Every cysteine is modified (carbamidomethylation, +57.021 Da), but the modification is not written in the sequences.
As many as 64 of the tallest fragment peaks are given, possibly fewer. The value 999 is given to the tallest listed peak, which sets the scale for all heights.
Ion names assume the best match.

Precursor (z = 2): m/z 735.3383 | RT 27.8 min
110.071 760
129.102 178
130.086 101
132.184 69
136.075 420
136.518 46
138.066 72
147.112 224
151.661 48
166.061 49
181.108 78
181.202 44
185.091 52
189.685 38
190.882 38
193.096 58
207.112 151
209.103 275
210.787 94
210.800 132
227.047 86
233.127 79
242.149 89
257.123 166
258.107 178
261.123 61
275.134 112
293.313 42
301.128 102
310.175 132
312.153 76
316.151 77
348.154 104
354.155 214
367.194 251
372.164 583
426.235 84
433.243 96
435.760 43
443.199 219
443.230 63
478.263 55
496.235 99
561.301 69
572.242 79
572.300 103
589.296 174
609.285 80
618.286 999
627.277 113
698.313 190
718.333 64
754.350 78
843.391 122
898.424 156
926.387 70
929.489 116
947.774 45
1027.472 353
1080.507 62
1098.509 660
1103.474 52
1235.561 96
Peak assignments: {"618.286": "y11++", "110.071": "imm(H)", "1098.509": "y10", "372.164": "b3", "136.075": "imm(Y)", "1027.472": "y9", "209.103": "int HA", "367.194": "y3", "147.112": "y1", "443.199": "b4", "354.155": "b3-H2O", "698.313": "y6", "129.102": "y1-H2O", "898.424": "y8", "207.112": "a2", "310.175": "y2", "843.391": "b8", "627.277": "y5", "301.128": "int YH", "130.086": "y1-NH3", "496.235": "y4", "1235.561": "y11", "609.285": "y11-H2O++", "572.242": "b5", "754.350": "b7-H2O", "181.108": "int HA-CO", "1080.507": "y10-H2O", "1103.474": "b10"}
Call: AYHAESIAMEGYK 99%
Modifications: none
Elemental formula: C65H96N16O21S
Mass error: -2.5 ppm
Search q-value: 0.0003
From protein: Cysteine and glycine-rich protein 1-like (LOC116306377, A0A6P8IYN5)
Location: 23-35
Neutral mass: 1468.662 Da

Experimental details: The sample was taken from Actinia fragacea. Sample details: extract: SDT buffer protein extract, trypsin digest. The digesting enzyme was trypsin. MS used: Q Exactive HF.